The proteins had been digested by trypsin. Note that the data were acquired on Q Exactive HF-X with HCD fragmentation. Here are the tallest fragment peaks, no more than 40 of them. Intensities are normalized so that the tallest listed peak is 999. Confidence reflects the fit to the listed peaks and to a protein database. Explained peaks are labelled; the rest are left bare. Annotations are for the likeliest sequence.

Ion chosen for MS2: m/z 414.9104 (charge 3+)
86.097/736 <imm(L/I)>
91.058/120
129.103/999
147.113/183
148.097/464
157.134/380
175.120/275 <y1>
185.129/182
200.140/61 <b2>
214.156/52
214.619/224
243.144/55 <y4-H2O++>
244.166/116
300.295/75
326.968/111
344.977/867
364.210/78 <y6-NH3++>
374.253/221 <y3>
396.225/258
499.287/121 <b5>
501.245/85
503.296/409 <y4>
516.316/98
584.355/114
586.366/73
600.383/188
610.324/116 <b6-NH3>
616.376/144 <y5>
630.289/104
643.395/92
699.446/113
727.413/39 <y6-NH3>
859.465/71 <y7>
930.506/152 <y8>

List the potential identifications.
KAIADQLEAKR (0.99)

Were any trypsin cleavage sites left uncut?
The chain stayed uncut after K1 and K10, which makes 2.